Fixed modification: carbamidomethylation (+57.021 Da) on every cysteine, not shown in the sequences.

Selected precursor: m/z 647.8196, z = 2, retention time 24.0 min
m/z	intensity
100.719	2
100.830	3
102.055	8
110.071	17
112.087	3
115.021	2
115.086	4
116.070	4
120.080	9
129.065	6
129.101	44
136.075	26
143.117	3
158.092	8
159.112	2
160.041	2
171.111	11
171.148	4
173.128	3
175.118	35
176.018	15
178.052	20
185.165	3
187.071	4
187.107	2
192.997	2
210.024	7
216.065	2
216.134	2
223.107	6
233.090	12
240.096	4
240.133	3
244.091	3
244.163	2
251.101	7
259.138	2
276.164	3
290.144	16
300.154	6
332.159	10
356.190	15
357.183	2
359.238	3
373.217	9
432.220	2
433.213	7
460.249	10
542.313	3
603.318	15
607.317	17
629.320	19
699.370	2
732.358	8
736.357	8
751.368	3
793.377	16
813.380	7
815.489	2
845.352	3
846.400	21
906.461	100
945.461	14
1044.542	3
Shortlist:
- YSVVNEGISGNR (confident, 99%)
PTMs: none; Elemental formula: C54H87N17O20; Precursor error: -5.2 ppm; Matched intensity: 30%; Bond coverage: 7 of 11; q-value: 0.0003; Source protein: Secreted protein (SCO2892, Q9KZR1); Organism: Streptomyces coelicolor
Ion assignments: 175.118 y1, 433.213 y4, 603.318 y6, 732.358 y7, 846.400 y8, 945.461 y9, 1044.542 y10, 251.101 b2, 158.092 y1-NH3, 233.090 b2-H2O, 332.159 b3-H2O, 223.107 a2, 300.154 int EGI, 102.055 imm. E, 112.087 imm. R-NH3, 136.075 imm. Y

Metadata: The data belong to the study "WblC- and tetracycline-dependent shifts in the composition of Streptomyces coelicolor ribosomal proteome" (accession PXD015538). Organism of origin: Streptomyces coelicolor A3(2). YEME cultures treated with 0.25 µg/ml tetracycline for 2 h; 70S ribosomes purified by sucrose gradient, urea denatured, reduced, alkylated, trypsin digested, C18 cleaned; nanoLC C18 100 min gradient, Q Exactive HCD, label-free quantification in MaxQuant. Digestion of the proteins employed trypsin. Which instrument and fragmentation? Q Exactive and HCD.